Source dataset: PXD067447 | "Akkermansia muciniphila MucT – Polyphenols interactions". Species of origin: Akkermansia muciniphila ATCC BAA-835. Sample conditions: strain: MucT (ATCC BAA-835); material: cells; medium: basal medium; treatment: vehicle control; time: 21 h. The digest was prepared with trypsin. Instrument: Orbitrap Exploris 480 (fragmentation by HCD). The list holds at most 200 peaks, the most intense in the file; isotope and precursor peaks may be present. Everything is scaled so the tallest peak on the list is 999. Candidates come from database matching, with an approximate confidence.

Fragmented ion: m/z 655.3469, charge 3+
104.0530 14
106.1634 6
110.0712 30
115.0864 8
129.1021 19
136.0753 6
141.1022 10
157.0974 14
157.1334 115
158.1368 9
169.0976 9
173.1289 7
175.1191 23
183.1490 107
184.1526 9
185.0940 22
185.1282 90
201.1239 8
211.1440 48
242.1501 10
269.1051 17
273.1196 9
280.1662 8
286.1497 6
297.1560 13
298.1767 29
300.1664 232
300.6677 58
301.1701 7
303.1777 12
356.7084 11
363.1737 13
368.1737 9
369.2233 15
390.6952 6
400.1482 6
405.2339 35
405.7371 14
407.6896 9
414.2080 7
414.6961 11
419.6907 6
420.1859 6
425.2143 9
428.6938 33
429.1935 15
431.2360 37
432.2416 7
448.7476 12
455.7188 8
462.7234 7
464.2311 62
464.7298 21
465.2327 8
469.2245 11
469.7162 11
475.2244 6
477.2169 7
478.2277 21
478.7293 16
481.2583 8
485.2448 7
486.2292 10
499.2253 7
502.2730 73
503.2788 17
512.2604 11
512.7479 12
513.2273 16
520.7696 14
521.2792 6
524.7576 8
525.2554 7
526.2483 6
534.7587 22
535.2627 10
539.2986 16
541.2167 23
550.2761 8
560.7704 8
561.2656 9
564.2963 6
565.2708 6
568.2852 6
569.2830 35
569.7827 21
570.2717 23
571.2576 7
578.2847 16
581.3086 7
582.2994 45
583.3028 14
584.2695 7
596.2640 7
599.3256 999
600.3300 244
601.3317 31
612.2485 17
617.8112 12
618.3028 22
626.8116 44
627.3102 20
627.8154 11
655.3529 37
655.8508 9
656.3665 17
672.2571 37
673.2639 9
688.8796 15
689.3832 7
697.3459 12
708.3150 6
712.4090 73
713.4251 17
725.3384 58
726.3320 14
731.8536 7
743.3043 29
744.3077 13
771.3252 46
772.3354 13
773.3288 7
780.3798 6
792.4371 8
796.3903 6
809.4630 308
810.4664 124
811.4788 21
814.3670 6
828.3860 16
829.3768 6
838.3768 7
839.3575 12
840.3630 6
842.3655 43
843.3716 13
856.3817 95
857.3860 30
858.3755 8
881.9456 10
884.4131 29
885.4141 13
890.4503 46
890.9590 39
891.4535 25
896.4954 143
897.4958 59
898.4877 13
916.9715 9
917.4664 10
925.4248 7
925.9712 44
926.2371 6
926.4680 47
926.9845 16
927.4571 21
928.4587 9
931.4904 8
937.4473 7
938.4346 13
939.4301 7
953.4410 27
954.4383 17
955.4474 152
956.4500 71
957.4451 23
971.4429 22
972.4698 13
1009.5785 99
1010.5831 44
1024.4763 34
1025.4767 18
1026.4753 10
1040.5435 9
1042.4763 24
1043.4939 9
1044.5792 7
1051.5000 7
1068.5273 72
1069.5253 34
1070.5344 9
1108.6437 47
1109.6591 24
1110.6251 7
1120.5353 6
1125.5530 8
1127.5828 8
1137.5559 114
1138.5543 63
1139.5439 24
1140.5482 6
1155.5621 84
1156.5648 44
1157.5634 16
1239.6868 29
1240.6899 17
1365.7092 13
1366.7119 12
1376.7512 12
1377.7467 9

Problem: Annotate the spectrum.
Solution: 104.05 [imm(M)], 110.07 [imm(H)], 141.10 [PA-CO internal], 157.10 [SP-CO internal], 157.13 [a2+], 158.14 [a2+ M+1], 169.10 [PA internal], 173.13 [LS-CO internal], 175.12 [y1+], 183.15 [PL-CO internal], 184.15 [PL-CO internal M+1], 185.09 [SP internal], 185.13 [b2+], 201.12 [LS internal], 211.14 [PL internal], 242.15 [b3+], 269.11 [MH internal], 273.12 [GNT internal], 280.17 [LSP-H2O internal], 286.15 [y2-NH3+], 297.16 [PAQ internal], 298.18 [LSP internal], 300.17 [y5++], 300.67 [y5++ M+1], 301.17 [y5++ M+2], 303.18 [y2+], 356.71 [y6++], 363.17 [b7++], 368.17 [HMV internal], 400.15 [MHM internal], 405.23 [y7++], 405.74 [y7++ M+1], 414.21 [y3-NH3+], 419.69 [b8-H2O++], 425.21 [PAQQ internal], 428.69 [b8++], 429.19 [b8++ M+1], 431.24 [y3+], 432.24 [y3+ M+1], 448.75 [y8++], 469.22 [b9-H2O++], 469.72 [b9-NH3++], 478.23 [b9++], 478.73 [b9++ M+1], 481.26 [HMVL internal], 485.24 [y4-NH3+], 502.27 [y4+], 503.28 [y4+ M+1], 569.28 [b11-H2O++], 569.78 [b11-H2O++ M+1], 570.27 [b6-H2O+], 571.26 [b6-NH3+], 578.28 [b11++], 582.30 [y5-NH3+], 583.30 [y5-NH3+ M+1], 599.33 [y5+], 600.33 [y5+ M+1], 601.33 [y5+ M+2], 617.81 [b12-H2O++], 618.30 [b12-NH3++], 626.81 [b12++], 627.31 [b12++ M+1], 627.82 [b12++ M+2], 688.88 [y12++], 689.38 [y12++ M+1], 697.35 [a7+], 708.32 [b7-NH3+], 712.41 [y6+], 725.34 [b7+], 792.44 [y7-NH3+], 809.46 [y7+], 810.47 [y7+ M+1], 828.39 [a8+], 838.38 [b8-H2O+], 839.36 [b8-NH3+], 840.36 [b8-NH3+ M+1], 856.38 [b8+], 857.39 [b8+ M+1], 881.95 [y16-NH3++], 890.45 [y16++], 890.96 [y16++ M+1], 891.45 [y16++ M+2], 896.50 [y8+], 897.50 [y8+ M+1], 916.97 [y17-H2O++], 917.47 [y17-H2O++ M+1], 925.97 [y17++], 926.47 [y17++ M+1], 927.46 [a9+], 928.46 [a9+ M+1], 955.45 [b9+], 956.45 [b9+ M+1], 957.45 [b9+ M+2], 1009.58 [y9+], 1010.58 [y9+ M+1], 1040.54 [a10+], 1051.50 [b10-NH3+], 1068.53 [b10+], 1069.53 [b10+ M+1], 1070.53 [b10+ M+2], 1108.64 [y10+], 1137.56 [b11-H2O+], 1138.55 [b11-H2O+ M+1], 1155.56 [b11+], 1156.56 [b11+ M+1], 1157.56 [b11+ M+2], 1239.69 [y11+], 1240.69 [y11+ M+1], 1365.71 [b13+], 1366.71 [b13+ M+1], 1376.75 [y12+], 1377.75 [y12+ M+1]

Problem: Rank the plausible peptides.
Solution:
1. LAGNTMHMVLSPLPAQQR (prob. 0.99)

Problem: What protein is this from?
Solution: Translation initiation factor IF-3 (infC, B2UMJ5), residues 170 to 187.

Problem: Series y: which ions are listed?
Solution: y1, y2, y3, y4, y5, y6, y7, y8, y9, y10, y11, y12, y16 and y17.

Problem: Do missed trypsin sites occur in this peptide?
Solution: No, none.

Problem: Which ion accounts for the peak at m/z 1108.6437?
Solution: Ion: y10+. m/z: 1108.6437. Corresponds to the last 10 residues (VLSPLPAQQR), charge 1+.